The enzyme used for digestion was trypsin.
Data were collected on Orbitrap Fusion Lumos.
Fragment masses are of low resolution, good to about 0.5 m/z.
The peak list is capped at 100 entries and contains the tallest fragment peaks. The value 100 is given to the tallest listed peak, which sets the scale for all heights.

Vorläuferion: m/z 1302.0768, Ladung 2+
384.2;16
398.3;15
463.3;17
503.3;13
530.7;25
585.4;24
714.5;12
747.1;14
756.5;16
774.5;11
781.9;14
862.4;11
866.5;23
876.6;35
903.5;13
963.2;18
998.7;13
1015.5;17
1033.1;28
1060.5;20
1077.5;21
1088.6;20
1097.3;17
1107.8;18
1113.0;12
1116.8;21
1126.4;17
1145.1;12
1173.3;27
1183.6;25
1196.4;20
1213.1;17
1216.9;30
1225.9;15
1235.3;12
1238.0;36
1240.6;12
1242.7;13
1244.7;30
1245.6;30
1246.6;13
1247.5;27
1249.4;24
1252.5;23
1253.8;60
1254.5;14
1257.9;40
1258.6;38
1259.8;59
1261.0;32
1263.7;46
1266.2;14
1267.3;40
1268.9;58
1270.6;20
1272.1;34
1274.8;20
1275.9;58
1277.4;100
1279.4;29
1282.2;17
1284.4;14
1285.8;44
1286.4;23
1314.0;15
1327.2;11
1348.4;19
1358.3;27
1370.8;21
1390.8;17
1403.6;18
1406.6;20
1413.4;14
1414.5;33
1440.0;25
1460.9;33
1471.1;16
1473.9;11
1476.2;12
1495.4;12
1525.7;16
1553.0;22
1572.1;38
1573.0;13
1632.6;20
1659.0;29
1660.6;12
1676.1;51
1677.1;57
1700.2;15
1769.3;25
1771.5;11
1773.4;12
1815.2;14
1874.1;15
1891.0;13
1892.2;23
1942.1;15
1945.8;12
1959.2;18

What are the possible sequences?
VNGENAQSQSQGQQDEEEDGGVLGK [0.99]

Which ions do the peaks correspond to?
530.7 y6
585.4 b6
774.5 y8
903.5 y9
998.7 b10-NH3
1275.9 y12
1460.9 y14
1572.1 b15
1573.0 b15 isotope
1659.0 y16-NH3
1676.1 y16
1677.1 y16 isotope
1874.1 y18-NH3
1891.0 y18
1942.1 b18-NH3
1959.2 b18

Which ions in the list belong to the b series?
b6, b15 and b18.

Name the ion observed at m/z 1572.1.
The peak at m/z 1572.1 belongs to b15, i.e. the first 15 residues (VNGENAQSQSQGQQD), charge 1+.

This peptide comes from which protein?
Uncharacterized protein (SELMODRAFT_167519, D8R2X3), residues 429 to 453.

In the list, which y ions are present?
y6, y8, y9, y12, y14, y16 and y18.